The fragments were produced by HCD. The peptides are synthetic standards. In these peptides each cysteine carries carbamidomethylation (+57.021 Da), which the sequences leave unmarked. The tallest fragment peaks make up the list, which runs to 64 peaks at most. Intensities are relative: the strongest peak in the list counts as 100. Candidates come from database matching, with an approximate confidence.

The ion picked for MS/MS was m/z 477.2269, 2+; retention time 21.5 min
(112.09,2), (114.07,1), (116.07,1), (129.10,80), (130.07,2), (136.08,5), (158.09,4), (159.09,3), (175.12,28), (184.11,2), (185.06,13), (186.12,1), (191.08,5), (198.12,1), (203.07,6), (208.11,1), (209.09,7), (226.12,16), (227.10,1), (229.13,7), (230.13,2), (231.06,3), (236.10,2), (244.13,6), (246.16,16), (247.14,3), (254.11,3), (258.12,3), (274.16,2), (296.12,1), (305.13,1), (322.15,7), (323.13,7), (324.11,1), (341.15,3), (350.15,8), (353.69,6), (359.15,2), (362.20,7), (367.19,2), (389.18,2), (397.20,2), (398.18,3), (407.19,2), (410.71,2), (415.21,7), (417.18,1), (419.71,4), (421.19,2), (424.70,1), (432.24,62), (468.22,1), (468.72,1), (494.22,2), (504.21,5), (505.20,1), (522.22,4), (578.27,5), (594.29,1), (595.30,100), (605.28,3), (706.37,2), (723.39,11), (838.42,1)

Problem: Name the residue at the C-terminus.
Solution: R = arginine.

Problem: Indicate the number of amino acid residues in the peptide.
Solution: Length: 7 residues.

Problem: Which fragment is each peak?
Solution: 175.12 is y1, 246.16 is y2, 432.24 is y3, 595.30 is y4, 723.39 is y5, 362.20 is y5^2, 838.42 is y6, 419.71 is y6^2, 231.06 is b2, 359.15 is b3, 522.22 is b4, 158.09 is y1-NH3, 229.13 is y2-NH3, 415.21 is y3-NH3, 578.27 is y4-NH3, 706.37 is y5-NH3, 353.69 is y5-NH3^2, 410.71 is y6-H2O^2, 341.15 is b3-H2O, 504.21 is b4-H2O, 203.07 is a2, 494.22 is a4, 468.22 is prec-H2O^2, 468.72 is prec-NH3^2, 230.13 is internal WA-CO, 244.13 is internal DK, 258.12 is internal WA, 322.15 is internal YW-CO, 350.15 is internal YW, 407.19 is internal DKY, 421.19 is internal YWA, 112.09 is imm. R-NH3, 136.08 is imm. Y, 159.09 is imm. W

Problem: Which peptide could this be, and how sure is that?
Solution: DDKYWAR [99%]

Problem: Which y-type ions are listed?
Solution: y1, y2, y3, y4, y5 and y6.

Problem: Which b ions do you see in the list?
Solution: b2, b3 and b4.

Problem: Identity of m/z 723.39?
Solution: The m/z 723.39 peak is y5, meaning the last 5 residues (KYWAR), charge 1+.